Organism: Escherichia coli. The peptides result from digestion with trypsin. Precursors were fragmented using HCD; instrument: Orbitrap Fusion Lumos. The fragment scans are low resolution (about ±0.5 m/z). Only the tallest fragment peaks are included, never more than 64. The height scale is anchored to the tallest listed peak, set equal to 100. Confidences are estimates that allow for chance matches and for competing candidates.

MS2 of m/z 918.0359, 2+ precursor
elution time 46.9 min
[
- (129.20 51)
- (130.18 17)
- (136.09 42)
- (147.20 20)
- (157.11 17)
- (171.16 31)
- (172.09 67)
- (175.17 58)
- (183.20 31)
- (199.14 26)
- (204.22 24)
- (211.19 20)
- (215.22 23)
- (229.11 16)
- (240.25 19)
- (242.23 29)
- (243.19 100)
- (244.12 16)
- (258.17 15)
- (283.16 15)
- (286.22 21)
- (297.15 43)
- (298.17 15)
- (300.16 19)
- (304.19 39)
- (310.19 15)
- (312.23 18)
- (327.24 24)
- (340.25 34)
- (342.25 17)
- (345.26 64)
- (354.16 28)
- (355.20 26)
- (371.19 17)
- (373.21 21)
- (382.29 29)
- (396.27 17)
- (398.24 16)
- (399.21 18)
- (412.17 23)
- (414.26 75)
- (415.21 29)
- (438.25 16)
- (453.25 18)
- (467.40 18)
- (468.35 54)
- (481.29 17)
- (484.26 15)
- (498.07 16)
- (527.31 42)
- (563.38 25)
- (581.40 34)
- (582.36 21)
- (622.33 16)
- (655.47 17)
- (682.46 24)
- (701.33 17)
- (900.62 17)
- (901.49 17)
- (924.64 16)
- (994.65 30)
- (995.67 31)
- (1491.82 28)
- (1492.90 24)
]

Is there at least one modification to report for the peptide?
No, none to report.

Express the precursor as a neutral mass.
With 1.00728 as the proton mass, (m/z − 1.00728) × 2 = 1834.057 Da.

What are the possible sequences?
GNAVGVELTPLEKLPIGK
Posterior probability: 99%

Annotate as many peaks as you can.
243.19 [b3], 414.26 [y4], 172.09 [b2], 129.20 [y1-18], 527.31 [y5], 994.65 [y9], 382.29 [b5-17], 415.21 [y4 iso1], 204.22 [y2], 215.22 [a3], 147.20 [y1], 300.16 [y3-17], 399.21 [b5], 371.19 [a5], 342.25 [b4], 481.29 [b6-17], 655.47 [y6], 396.27 [y4-18], 498.07 [y9^2]

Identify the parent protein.
1-deoxy-D-xylulose-5-phosphate synthase (dxs, Q8XE76), residues 479 to 496.

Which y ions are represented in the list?
y1, y2, y4, y5, y6 and y9.

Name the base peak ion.
Identity of m/z 243.19: b3 - the first 3 residues (GNA), charge 1+.

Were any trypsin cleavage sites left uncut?
After K13; 1 in total.